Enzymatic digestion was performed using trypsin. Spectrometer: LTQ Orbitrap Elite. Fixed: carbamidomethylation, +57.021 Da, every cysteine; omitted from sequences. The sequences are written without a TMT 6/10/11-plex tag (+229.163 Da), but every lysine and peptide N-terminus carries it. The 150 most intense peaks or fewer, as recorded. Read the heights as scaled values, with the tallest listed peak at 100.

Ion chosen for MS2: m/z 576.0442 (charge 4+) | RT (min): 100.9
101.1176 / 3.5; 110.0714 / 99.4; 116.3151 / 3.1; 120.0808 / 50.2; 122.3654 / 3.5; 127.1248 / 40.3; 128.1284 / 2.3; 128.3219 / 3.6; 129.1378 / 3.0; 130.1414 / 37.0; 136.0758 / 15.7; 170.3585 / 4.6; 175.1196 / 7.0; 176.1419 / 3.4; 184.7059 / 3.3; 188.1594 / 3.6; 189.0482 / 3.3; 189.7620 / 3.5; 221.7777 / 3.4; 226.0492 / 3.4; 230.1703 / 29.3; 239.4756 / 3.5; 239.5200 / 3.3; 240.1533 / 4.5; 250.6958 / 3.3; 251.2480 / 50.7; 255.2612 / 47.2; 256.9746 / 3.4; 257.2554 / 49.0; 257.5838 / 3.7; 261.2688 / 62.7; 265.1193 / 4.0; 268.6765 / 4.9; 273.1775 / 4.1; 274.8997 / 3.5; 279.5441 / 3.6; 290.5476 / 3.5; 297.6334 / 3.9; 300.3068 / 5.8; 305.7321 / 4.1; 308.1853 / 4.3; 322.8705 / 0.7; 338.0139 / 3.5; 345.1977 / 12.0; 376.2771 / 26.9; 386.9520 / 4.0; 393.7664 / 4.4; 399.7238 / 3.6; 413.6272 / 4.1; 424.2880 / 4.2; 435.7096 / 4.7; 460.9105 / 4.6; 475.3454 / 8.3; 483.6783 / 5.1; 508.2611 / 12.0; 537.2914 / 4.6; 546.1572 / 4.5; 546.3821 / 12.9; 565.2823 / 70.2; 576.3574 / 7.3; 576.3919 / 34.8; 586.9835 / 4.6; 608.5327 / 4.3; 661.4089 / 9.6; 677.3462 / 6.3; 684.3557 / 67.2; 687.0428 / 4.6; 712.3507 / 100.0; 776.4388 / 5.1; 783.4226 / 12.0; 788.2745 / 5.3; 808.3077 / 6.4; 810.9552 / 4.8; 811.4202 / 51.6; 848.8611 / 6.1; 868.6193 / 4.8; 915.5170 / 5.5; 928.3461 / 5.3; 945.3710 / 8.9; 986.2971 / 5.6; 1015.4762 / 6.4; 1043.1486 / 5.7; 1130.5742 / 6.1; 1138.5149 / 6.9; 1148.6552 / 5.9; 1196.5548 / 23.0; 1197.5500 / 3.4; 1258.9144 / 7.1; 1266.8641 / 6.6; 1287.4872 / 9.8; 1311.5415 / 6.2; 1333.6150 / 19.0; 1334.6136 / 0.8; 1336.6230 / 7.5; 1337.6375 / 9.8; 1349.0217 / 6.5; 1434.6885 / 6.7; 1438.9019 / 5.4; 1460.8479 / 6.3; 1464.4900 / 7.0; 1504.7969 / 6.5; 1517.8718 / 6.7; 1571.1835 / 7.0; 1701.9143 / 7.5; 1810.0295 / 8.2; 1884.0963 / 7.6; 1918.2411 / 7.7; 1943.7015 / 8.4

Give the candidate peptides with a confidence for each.
DYGFVHYEERDDAVK
Probability: 99%

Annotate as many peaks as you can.
imm H (110.0714); imm F (120.0808); tag reporter (127.1248); tag reporter (128.1284); tag reporter (129.1378); tag reporter (130.1414); imm Y (136.0758); intact tag (230.1703); b1 (345.1977); y1 (376.2771); y2 (475.3454); b2 (508.2611); a3 (537.2914); y3 (546.3821); b3 (565.2823); y4 (661.4089); y9++ (677.3462); a4 (684.3557); b4 (712.3507); y5 (776.4388); a5 (783.4226); b5 (811.4202); y6-NH3 (915.5170)

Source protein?
Heterogeneous nuclear ribonucleoprotein R (MGAL_10B033442, A0A8B6EPK5), residues 368 to 382.